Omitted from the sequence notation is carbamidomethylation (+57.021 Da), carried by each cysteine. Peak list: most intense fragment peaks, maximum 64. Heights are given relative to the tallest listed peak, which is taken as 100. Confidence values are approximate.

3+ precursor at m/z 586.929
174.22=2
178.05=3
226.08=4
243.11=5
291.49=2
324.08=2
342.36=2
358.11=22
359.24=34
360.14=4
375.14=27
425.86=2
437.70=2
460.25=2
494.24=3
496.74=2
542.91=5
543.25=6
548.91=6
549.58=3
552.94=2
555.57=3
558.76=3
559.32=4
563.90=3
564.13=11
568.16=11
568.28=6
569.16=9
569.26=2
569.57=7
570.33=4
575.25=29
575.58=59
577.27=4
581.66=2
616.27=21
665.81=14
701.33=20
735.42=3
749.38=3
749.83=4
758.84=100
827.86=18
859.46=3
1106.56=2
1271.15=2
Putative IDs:
  NQDAVDELNTCHTNK | high
Chemical formula: C69H111N23O29S
Theoretical neutral mass: 1757.7639 Da
Explained intensity: 37%
Bond coverage: 8 of 14
Species: Staphylococcus aureus
Residues whose order the peaks leave open: N9-K15
Fragment annotation: 437.70: y(7) 2+, 494.24: y(8) 2+ +L, 558.76: y(9) 2+ +E, 616.27: y(10) 2+ +D, 665.81: y(11) 2+ +V, 701.33: y(12) 2+ +A, 758.84: y(13) 2+ +D, 548.91: y(14) 3+ +Q, 243.11: b(2) +NQ, 749.83: y(13)-H2O 2+, 226.08: b(2)-NH3

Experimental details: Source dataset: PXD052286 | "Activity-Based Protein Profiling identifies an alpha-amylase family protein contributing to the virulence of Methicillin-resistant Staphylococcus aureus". Origin (species): Staphylococcus aureus. Recorded for this sample: strain: USA300 JE2; material: cells; medium: tryptic soy agar with 100 mM MgCl2; time: 24 h growth; extract: streptavidin enrichment of probe-labelled proteins. Proteolysis: trypsin. Instrument: LTQ Orbitrap, CID.